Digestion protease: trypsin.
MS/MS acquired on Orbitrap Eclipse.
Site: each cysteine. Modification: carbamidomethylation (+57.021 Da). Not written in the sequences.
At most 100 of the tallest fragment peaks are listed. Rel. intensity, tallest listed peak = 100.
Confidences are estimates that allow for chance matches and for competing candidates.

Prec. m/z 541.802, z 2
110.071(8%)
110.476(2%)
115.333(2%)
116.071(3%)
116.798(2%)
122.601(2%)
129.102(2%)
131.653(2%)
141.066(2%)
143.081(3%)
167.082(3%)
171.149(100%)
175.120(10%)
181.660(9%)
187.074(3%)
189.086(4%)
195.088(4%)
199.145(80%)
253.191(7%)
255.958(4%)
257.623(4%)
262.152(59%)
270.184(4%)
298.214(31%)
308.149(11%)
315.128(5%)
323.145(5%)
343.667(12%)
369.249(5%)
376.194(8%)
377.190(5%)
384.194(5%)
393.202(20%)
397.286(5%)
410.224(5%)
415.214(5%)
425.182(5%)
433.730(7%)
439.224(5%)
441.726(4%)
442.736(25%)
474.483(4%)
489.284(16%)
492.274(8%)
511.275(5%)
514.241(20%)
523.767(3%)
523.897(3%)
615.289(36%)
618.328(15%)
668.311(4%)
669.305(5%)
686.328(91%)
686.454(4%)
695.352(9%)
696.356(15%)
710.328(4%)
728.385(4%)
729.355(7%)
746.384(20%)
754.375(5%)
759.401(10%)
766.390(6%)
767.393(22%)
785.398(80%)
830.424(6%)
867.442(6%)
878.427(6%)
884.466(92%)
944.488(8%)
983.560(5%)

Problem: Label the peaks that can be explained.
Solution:
Imm-H: 110.071
a_2: 171.149
y_1: 175.120
b_2: 199.145
y_2: 262.152
internal VVA: 270.184
b_3: 298.214
y_5++: 308.149
y_6++: 343.667
y_7-H2O++: 384.194
y_7++: 393.202
b_4: 397.286
internal ATHD: 425.182
y_8-H2O++: 433.730
y_8++: 442.736
y_9++: 492.274
y_4: 514.241
y_5: 615.289
y_6-H2O: 668.311
y_6-NH3: 669.305
y_6: 686.328
y_7-H2O: 767.393
y_7: 785.398
y_8-NH3: 867.442
y_8: 884.466

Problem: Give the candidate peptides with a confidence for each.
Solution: VVVVATHDSR
Confidence in the match: confident

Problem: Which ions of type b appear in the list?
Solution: b2, b3 and b4.

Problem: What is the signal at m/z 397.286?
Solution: The peak at m/z 397.286 is the ion b_4, which here means the first 4 residues (VVVV), charge 1+.